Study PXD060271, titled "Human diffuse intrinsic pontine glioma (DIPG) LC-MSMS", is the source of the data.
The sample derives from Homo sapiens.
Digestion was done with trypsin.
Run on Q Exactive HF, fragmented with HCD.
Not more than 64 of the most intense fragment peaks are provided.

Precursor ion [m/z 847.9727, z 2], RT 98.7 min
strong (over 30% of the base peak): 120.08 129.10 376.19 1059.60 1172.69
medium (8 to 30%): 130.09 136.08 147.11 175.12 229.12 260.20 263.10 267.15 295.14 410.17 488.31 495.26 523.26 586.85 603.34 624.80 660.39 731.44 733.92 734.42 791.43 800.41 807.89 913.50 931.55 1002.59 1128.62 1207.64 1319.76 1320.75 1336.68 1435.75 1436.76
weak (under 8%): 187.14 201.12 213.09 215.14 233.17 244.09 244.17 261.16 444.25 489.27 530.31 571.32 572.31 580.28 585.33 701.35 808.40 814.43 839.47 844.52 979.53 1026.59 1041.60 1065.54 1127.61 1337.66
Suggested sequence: IDFFLGASLKDEVLK
Reliability: 99%
Elemental formula: C80H127N17O23
Precursor mass error: +1.0 ppm
Matched intensity: 78%
Cleavages seen: 14 of 14
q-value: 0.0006
Protein match: Small ribosomal subunit protein uS5 (RPS2, P15880)
Location: 94-108
Protein's organism: Homo sapiens
Precursor neutral mass: 1693.931 Da
Stretches of unproven order: none
Explained peaks: 120.08 (immonium F) | 129.10 (y1-H2O) | 130.09 (y1-NH3) | 147.11 (y1) | 201.12 (a2) | 229.12 (b2) | 233.17 (internal-FL-CO) | 260.20 (y2) | 261.16 (internal-FL) | 263.10 (internal-DF) | 267.15 (internal-FF-CO) | 295.14 (internal-FF) | 376.19 (b3) | 410.17 (internal-DFF) | 444.25 (internal-SLKD) | 488.31 (y4) | 495.26 (a4) | 523.26 (b4) | 530.31 (y10++) | 585.33 (y5-H2O) | 586.85 (y11++) | 603.34 (y5) | 660.39 (y12++) | 731.44 (y6) | 733.92 (y13++) | 734.42 (y13++ isotope) | 791.43 (y14++) | 844.52 (y7) | 931.55 (y8) | 1002.59 (y9) | 1041.60 (y10-H2O) | 1059.60 (y10) | 1172.69 (y11) | 1207.64 (b11) | 1319.76 (y12) | 1336.68 (b12) | 1435.75 (b13) | 1436.76 (b13 isotope)